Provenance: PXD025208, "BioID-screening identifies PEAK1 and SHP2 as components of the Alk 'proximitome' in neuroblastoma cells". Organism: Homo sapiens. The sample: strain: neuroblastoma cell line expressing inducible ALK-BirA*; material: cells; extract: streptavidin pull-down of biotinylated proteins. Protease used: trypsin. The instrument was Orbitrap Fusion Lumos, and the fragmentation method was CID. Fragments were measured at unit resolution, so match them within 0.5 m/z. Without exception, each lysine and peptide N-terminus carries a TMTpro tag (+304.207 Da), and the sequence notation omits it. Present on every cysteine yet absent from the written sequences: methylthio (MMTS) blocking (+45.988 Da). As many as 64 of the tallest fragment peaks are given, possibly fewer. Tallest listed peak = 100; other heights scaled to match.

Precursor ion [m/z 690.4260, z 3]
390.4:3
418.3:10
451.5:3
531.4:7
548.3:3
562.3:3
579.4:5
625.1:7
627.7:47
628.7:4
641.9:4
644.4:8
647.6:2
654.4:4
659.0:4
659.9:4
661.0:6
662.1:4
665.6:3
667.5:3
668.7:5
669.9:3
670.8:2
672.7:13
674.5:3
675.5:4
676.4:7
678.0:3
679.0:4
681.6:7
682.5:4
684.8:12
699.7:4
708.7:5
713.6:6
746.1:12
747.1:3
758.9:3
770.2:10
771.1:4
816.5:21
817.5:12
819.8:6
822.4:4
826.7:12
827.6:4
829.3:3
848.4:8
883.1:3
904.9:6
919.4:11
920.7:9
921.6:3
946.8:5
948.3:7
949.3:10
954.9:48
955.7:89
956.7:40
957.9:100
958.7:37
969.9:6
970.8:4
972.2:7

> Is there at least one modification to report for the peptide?
The answer is no.

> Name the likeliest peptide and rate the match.
LIIGDKEIFGISR [0.99]

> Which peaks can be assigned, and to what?
418.3  b1
531.4  b2
579.4  y5
627.7  y8++
644.4  b3
746.1  b8++
770.2  y11++
816.5  b5
817.5  b5 13C
826.7  y12++
848.4  b10++